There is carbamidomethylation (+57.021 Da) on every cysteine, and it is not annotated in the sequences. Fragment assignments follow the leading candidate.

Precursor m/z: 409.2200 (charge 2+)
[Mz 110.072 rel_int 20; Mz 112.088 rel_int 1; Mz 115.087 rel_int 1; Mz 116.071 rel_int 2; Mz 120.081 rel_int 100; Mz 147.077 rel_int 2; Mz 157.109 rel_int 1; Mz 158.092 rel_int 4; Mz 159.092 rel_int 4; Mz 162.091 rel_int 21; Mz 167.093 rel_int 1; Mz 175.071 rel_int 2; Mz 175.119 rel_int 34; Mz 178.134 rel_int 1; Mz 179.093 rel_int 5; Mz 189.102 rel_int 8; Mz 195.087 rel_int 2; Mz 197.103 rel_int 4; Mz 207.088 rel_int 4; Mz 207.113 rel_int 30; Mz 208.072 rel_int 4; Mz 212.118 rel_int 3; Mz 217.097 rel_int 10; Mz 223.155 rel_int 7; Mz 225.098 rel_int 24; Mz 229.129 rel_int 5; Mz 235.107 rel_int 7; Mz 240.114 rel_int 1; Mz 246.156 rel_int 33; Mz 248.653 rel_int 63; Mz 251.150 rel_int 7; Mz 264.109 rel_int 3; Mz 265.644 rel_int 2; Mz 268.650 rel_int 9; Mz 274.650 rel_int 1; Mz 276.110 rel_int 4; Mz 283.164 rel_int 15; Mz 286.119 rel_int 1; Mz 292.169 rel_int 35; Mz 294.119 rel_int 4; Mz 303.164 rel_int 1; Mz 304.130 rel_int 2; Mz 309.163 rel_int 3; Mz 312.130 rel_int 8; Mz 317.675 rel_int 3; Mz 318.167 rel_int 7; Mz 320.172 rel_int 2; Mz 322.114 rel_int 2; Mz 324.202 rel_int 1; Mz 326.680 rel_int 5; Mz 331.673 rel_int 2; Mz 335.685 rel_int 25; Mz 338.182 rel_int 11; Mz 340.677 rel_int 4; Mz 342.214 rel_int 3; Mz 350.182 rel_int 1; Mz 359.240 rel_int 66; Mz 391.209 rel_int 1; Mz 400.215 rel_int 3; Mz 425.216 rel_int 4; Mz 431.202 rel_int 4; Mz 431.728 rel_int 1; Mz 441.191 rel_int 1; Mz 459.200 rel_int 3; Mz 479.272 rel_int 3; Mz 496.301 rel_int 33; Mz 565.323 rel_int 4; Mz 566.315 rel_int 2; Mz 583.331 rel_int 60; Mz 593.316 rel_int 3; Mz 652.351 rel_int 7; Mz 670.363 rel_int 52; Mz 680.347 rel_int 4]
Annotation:
| m/z | ion |
|---|---|
| 175.119 | y1 |
| 246.156 | y2 |
| 359.240 | y3 |
| 496.301 | y4 |
| 248.653 | y4 2+ |
| 583.331 | y5 |
| 292.169 | y5 2+ |
| 670.363 | y6 |
| 335.685 | y6 2+ |
| 235.107 | b2 |
| 459.200 | b4 |
| 157.109 | y1-H2O |
| 158.092 | y1-NH3 |
| 229.129 | y2-NH3 |
| 342.214 | y3-NH3 |
| 479.272 | y4-NH3 |
| 565.323 | y5-H2O |
| 283.164 | y5-H2O 2+ |
| 652.351 | y6-H2O |
| 326.680 | y6-H2O 2+ |
| 217.097 | b2-H2O |
| 304.130 | b3-H2O |
| 441.191 | b4-H2O |
| 207.113 | a2 |
| 431.202 | a4 |
| 400.215 | parent-H2O 2+ |
| 147.077 | internal SS-CO |
| 175.071 | internal SS |
| 197.103 | internal SH-CO |
| 207.088 | internal SH-H2O |
| 223.155 | internal HI-CO |
| 225.098 | internal SH |
| 251.150 | internal HI |
| 294.119 | internal SSH-H2O |
| 312.130 | internal SSH |
| 320.172 | internal SHI-H2O |
| 338.182 | internal SHI |
| 425.216 | internal SSHI |
| 110.072 | immonium H |
| 112.088 | immonium R-NH3 |
| 120.081 | immonium F |
Peptide: FSSHIAR
P(correct): 99%
PTMs: none; Formula: C36H56N12O10; Precursor mass error: +1.5 ppm; Explained intensity: 87%; Bonds covered: 6 of 6; Protein match: Zinc finger protein Aiolos (IKZF3, Q9UKT9); Residues: 495-501; Neutral mass: 816.425 Da; Stretches of unproven order: none

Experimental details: The sample analysed here came from Homo sapiens. Frag. method: HCD.